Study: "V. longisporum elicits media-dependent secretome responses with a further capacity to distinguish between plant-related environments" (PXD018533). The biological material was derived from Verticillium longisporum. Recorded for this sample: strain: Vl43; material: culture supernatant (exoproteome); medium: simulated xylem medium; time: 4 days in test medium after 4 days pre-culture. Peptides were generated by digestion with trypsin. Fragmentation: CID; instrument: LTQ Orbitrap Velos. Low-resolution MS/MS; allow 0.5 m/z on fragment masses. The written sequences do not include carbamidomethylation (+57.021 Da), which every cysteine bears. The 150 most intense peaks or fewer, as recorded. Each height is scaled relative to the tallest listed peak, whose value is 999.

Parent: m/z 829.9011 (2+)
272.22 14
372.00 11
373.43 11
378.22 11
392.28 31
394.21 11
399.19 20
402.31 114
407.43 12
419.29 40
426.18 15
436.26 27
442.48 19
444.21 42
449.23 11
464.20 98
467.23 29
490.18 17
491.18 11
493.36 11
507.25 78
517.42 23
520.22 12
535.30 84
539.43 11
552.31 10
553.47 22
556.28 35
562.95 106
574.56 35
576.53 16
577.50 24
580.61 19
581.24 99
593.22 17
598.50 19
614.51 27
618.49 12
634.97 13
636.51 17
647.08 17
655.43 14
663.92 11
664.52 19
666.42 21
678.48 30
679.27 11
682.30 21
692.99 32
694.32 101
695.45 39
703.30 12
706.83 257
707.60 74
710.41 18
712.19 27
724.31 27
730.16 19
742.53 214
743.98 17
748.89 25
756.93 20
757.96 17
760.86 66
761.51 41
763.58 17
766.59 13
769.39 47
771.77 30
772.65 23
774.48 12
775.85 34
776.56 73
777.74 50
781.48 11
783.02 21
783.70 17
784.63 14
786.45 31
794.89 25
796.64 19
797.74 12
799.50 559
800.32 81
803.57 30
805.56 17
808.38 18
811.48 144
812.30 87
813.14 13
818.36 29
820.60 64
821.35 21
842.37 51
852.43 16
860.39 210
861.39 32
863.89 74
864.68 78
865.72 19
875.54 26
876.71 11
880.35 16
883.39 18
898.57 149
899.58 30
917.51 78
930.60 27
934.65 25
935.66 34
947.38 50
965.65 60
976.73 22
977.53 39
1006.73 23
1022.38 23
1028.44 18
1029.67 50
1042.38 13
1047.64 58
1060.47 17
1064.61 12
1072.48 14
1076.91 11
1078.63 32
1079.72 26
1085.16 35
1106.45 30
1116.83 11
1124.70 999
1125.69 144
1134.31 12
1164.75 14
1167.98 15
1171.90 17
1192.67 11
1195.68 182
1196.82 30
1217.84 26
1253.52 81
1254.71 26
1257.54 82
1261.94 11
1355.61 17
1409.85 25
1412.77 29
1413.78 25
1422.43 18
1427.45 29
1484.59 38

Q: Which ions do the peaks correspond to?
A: y4 402.31, y8 742.53, y9 +G 799.50, y10 +V 898.57, y12 +PE 1124.70, y12(2+) 562.95, y13 +A 1195.68, y14(2+) +C 678.48, y15 +G 1412.77, y15(2+) 706.83, b4 464.20, b5 +A 535.30, b7 +PE 761.51, b8 +V 860.39, b9 +G 917.51, b13 1257.54, y6-18 556.28, b8-18 842.37, a4 436.26, a5 507.25, y9 13C 800.32, b8 13C 861.39, y12 13C 1125.69, y13 13C 1196.82, y15 13C 1413.78

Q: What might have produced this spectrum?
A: FVGCAPEVGPAGDGLGR (prob. 99%)

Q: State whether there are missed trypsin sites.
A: No missed cleavages.